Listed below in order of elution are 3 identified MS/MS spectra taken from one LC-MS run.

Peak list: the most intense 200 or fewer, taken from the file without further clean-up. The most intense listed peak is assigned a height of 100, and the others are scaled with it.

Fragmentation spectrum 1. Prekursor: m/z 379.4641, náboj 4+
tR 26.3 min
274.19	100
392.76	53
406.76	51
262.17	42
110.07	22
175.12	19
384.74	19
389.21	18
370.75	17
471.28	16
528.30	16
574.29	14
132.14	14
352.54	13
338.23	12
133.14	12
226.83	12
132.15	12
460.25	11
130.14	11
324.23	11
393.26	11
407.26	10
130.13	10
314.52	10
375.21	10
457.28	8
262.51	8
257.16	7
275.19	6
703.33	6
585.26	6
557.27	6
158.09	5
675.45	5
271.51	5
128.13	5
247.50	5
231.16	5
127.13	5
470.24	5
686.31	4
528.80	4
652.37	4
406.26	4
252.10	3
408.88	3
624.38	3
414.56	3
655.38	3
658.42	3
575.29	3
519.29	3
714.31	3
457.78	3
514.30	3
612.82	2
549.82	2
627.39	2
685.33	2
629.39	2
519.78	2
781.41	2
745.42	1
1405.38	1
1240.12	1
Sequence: (+304.21)-RLTHENADVR (high, 99%)
Protein's organism: Bdellovibrio bacteriovorus
Annotation:
110.07,H immonium
127.13,reporter
128.13,reporter
130.13,reporter
130.14,reporter
132.14,reporter
132.15,reporter
133.14,reporter
158.09,y1-NH3
175.12,y1
231.16,b1++
257.16,y2-NH3
271.51,b4+++
274.19,y2
275.19,y2 isotope
314.52,b5+++
338.23,b3++
352.54,b6+++
375.21,precursor-NH3++++
389.21,y3
406.76,b4++
407.26,b4++ isotope
414.56,b8+++
460.25,y4
471.28,b5++
519.29,b6-H2O++
519.78,b6-NH3++
528.30,b6++
528.80,b6++ isotope
557.27,y5-NH3
574.29,y5
575.29,y5 isotope
612.82,b8-NH3++
658.42,b3-NH3
675.45,b3
685.33,y6-H2O
686.31,y6-NH3
703.33,y6

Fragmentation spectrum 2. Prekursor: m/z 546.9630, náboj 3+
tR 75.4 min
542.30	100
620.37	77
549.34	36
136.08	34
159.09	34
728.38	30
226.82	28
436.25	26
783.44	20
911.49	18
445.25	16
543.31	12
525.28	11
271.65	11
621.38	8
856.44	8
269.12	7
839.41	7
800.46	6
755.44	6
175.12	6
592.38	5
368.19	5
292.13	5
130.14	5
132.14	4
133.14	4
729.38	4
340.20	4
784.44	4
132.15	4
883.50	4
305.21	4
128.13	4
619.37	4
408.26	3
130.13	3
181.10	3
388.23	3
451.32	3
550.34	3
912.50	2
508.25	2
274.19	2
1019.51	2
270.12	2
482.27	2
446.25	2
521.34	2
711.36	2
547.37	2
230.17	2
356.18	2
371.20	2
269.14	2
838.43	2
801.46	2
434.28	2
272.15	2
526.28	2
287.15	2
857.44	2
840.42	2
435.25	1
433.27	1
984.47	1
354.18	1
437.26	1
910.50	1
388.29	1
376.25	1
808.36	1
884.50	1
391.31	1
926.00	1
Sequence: (+304.21)-MLAYQWPGNVR (high, 99%)
Protein's organism: Bdellovibrio bacteriovorus
Annotation:
128.13,reporter
130.13,reporter
130.14,reporter
132.14,reporter
132.15,reporter
133.14,reporter
136.08,Y immonium
159.09,W immonium
175.12,y1
269.12,internal PGN
271.65,y5++
272.15,y5++ isotope
274.19,y2
292.13,internal YQ
305.21,cleaved tag
356.18,y6-NH3++
368.19,internal PGNV
371.20,y3-NH3
388.23,y3
408.26,a1
436.25,b1
437.26,b1 isotope
445.25,y4
446.25,y4 isotope
521.34,a2
525.28,y5-NH3
526.28,y5-NH3 isotope
542.30,y5
543.31,y5 isotope
549.34,b2
550.34,b2 isotope
592.38,a3
620.37,b3
621.38,b3 isotope
711.36,y6-NH3
728.38,y6
729.38,y6 isotope
755.44,a4
783.44,b4
784.44,b4 isotope
839.41,y7-NH3
840.42,y7-NH3 isotope
856.44,y7
857.44,y7 isotope
883.50,a5
884.50,a5 isotope
911.49,b5
912.50,b5 isotope
1019.51,y8

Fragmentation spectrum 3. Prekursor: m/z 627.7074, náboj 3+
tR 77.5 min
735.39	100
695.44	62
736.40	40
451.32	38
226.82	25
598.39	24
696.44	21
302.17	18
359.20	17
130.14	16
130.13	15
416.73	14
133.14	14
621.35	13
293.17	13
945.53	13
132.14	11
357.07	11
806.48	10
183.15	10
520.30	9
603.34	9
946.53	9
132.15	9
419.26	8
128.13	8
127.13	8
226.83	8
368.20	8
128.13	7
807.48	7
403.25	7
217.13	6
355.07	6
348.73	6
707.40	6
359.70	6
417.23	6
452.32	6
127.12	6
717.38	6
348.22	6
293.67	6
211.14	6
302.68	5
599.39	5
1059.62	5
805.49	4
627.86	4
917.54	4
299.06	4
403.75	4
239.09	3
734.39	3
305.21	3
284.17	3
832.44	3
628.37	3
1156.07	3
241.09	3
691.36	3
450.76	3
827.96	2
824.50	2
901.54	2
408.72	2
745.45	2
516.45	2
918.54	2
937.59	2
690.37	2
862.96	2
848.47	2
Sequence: (+304.21)-NTTNPLLQPFK(+304.21) (high, 99%)
Protein's organism: Bdellovibrio bacteriovorus
Annotation:
127.12,reporter
127.13,reporter
128.13,reporter
128.13,reporter
130.13,reporter
130.14,reporter
132.14,reporter
132.15,reporter
133.14,reporter
183.15,internal PL-CO
211.14,internal PL
305.21,cleaved tag
348.22,y3++
419.26,b1
451.32,y1
452.32,y1 isotope
520.30,b2
598.39,y2
599.39,y2 isotope
603.34,b3-H2O
621.35,b3
695.44,y3
696.44,y3 isotope
707.40,a4
717.38,b4-H2O
735.39,b4
736.40,b4 isotope
805.49,y4-H2O
806.48,y4-NH3
807.48,y4-NH3 isotope
832.44,b5
917.54,a6
918.54,a6 isotope
945.53,b6
946.53,b6 isotope

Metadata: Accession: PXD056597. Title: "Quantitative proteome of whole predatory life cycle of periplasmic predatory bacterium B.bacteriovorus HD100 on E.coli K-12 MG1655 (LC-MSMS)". Sample origin: Bdellovibrio bacteriovorus HD100. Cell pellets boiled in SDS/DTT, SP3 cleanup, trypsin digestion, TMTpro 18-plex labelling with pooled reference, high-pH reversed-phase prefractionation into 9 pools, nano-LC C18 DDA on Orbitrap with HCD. Recorded for this sample: strain: HD100 and K-12 MG1655; material: cell pellet; genotype: wild type; medium: Ca/HEPES buffer. The enzyme used for digestion was trypsin. The peptides were measured on Orbitrap Fusion Lumos.